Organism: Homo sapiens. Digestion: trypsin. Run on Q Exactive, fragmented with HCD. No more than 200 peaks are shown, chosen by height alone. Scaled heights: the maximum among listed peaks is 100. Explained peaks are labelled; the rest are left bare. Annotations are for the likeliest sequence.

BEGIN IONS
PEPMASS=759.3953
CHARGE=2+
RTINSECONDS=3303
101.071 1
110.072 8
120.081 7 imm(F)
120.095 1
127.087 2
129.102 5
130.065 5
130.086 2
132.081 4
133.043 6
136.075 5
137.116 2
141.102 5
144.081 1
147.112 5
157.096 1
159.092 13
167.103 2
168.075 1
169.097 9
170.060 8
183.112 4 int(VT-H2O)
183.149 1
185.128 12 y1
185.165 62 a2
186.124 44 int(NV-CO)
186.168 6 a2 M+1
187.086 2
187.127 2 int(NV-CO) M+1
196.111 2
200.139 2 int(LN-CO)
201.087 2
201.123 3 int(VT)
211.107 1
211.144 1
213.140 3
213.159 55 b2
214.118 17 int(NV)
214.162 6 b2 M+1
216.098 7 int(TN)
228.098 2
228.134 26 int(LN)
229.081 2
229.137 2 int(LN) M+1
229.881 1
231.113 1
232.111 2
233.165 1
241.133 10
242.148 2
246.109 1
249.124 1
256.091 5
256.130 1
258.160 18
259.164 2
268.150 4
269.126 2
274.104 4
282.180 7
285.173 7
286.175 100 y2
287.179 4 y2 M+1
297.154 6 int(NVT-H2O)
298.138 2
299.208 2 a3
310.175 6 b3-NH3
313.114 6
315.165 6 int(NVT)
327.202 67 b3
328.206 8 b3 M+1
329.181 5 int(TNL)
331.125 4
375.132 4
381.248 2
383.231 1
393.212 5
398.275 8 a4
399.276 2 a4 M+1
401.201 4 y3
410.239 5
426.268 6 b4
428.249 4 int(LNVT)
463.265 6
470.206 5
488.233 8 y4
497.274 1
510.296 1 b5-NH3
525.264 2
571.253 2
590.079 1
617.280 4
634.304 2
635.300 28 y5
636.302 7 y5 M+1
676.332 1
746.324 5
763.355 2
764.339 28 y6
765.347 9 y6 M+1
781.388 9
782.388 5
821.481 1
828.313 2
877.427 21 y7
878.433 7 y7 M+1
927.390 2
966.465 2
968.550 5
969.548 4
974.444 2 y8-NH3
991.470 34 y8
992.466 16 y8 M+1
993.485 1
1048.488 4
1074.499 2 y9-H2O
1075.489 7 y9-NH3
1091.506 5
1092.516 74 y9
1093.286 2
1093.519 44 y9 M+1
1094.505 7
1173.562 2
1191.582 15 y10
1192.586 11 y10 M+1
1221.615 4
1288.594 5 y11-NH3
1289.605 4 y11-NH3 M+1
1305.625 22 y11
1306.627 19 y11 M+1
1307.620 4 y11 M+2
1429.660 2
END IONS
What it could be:
1) VLNVTNLEFSDTR[+10.0083] (prob. 0.99)
Precursor mass error: -0.0 ppm
Explained intensity: 75%
Bond coverage: 11 of 12
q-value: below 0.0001
Residues the ladder does not order: V1-L2